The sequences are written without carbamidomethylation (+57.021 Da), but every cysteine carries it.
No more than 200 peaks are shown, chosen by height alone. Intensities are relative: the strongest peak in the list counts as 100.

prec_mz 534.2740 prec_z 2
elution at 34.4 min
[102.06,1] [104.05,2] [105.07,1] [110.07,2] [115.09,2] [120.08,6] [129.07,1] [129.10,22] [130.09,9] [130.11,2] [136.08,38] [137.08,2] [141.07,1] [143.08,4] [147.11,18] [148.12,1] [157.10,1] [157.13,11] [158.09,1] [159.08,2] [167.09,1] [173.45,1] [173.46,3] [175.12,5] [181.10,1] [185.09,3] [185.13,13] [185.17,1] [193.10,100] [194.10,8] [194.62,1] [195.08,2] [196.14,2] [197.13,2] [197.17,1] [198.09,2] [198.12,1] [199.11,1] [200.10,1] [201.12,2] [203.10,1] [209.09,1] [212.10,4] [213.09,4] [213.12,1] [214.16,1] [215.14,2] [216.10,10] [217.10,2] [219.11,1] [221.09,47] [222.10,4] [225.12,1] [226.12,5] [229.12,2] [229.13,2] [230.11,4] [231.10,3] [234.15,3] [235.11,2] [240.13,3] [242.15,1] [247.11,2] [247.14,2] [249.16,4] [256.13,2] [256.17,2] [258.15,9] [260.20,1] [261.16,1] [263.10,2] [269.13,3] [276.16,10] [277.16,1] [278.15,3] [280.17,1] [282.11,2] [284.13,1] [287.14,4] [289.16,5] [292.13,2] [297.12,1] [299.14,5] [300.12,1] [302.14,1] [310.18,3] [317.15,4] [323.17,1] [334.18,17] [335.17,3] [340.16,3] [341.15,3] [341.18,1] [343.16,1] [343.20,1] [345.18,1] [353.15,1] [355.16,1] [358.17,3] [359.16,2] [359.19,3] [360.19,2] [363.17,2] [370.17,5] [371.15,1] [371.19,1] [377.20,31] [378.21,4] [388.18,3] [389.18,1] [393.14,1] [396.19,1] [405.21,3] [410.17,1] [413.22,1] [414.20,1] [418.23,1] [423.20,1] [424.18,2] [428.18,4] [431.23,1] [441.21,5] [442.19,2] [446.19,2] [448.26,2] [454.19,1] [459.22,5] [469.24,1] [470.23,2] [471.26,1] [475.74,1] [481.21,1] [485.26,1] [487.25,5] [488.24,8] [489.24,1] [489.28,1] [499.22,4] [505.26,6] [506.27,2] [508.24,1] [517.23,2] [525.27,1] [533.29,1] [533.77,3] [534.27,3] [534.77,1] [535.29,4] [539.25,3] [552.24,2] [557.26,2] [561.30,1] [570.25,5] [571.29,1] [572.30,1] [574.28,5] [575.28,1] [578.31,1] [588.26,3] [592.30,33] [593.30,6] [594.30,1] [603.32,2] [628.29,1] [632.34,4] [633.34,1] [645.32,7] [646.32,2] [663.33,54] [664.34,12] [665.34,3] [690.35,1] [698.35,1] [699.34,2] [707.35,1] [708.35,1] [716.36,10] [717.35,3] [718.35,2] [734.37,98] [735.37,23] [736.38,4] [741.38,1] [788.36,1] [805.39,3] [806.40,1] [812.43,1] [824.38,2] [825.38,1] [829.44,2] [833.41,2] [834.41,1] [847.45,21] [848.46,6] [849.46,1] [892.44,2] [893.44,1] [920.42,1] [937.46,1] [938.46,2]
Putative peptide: GYIAASQTEK (near certain)
PTMs: none; Elemental formula: C46H74N12O17; Monoisotopic mass: 1066.5295 Da; Share of listed intensity explained: 75%; Backbone bonds with an ion: 8 of 9; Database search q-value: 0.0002; Taxon: Fusobacterium nucleatum
Marked peaks:
imm(E): 102.06
internal AA-CO: 115.09
y(1)-H2O: 129.10
y(1)-NH3: 130.09
y(1)-H2O 13C: 130.11
imm(Y): 136.08
imm(Y) 13C: 137.08
internal AS-H2O: 141.07
internal AA: 143.08
y(1): 147.11
y(1) 13C: 148.12
internal IA-CO: 157.13
internal AS: 159.08
internal IA: 185.13
a(2): 193.10
a(2) 13C: 194.10
internal SQ-H2O: 198.09
internal TE-CO: 203.10
internal QT-H2O: 212.10
internal TE-H2O: 213.09
internal SQ: 216.10
b(2): 221.09
b(2) 13C: 222.10
internal QT: 230.11
internal TE: 231.10
internal YI-CO: 249.16
internal IAA: 256.17
y(2)-H2O: 258.15
internal ASQ-H2O: 269.13
y(2): 276.16
internal YI: 277.16
internal ASQ: 287.14
internal SQT-H2O: 299.14
internal SQT: 317.15
b(3): 334.18
internal QTE-H2O: 341.15
internal IAAS: 343.20
internal AASQ: 358.17
internal QTE: 359.16
y(3)-H2O: 359.19
y(3): 377.20
y(3) 13C: 378.21
internal ASQT: 388.18
internal ASQT 13C: 389.18
b(4): 405.21
internal SQTE: 446.19
y(4)-H2O: 487.25
y(4)-NH3: 488.24
y(4)-NH3 13C: 489.24
y(4): 505.26
y(4) 13C: 506.27
p-H2O^2: 525.27
p^2: 534.27
p^2 13C: 534.77
y(5)-H2O: 574.28
y(5): 592.30
y(5) 13C: 593.30
y(5) 13C2: 594.30
y(6)-H2O: 645.32
y(6): 663.33
y(6) 13C: 664.34
y(6) 13C2: 665.34
y(7)-H2O: 716.36
y(7): 734.37
y(7) 13C: 735.37
y(7) 13C2: 736.38
y(8)-H2O: 829.44
y(8): 847.45
y(8) 13C: 848.46
y(8) 13C2: 849.46

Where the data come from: The material is from Fusobacterium nucleatum subsp. nucleatum ATCC 23726. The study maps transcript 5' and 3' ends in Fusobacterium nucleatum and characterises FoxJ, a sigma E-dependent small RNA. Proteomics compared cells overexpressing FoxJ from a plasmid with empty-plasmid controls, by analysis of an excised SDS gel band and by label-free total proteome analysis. Protease: trypsin. Instrument: Orbitrap Fusion (fragmentation by HCD).